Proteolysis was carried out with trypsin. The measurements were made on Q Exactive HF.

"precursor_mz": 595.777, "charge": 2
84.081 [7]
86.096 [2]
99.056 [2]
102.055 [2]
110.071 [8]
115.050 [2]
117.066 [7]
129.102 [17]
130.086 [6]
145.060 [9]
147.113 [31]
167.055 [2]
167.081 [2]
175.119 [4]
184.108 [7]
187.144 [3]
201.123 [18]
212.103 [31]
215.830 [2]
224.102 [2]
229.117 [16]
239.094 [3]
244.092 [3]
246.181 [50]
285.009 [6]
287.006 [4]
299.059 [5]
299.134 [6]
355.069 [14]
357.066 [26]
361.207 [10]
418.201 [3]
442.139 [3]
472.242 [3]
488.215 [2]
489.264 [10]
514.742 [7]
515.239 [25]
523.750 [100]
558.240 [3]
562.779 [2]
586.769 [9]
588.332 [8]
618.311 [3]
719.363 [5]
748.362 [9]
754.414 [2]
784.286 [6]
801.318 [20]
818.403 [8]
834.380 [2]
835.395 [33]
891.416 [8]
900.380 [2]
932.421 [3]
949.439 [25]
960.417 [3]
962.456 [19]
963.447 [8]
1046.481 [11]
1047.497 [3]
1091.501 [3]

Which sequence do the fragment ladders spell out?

The 2+ precursor ion, m/z 595.777, has neutral mass 1189.539 Da.

Reading from the C-terminal end, the y series starts at water plus a proton (19.018):
y1 147.113: +128.095 = K
y2 246.181: +99.068 = V
y3 361.207: +115.026 = D
y4 489.264: +128.057 = Q
y5 588.332: +99.068 = V
y6 748.362: +160.030 = C(+57.02)
y7 835.395: +87.033 = S
y8 949.439: +114.044 = N
y9 1046.481: +97.042 = P
Taking the last y ion from MH+ leaves 144.07 = a gap that fits G + S (order open)

Combined: {144.07}PNSC(cam)VQDVK. These steps give only the mass of each gap.

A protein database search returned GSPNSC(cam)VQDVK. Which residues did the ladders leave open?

144.07: GS, 144.053 by calculation
Its calculated mass is 1189.540 Da, and the precursor gives 1189.539.

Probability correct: 99%
Interpreted peaks: 84.081 = Imm-K-NH3, 117.066 = a2, 129.102 = y1-H2O, 130.086 = y1-NH3, 145.060 = b2, 147.113 = y1, 184.108 = int(PN-CO), 212.103 = int(PN), 224.102 = b3-H2O, 244.092 = int(QD), 246.181 = y2, 299.134 = int(SPN), 361.207 = y3, 418.201 = y7++, 472.242 = y4-NH3, 489.264 = y4, 514.742 = y9-H2O++, 515.239 = y9-NH3++, 523.750 = y9++, 586.769 = prec-H2O++, 588.332 = y5, 748.362 = y6, 835.395 = y7, 949.439 = y8, 1046.481 = y9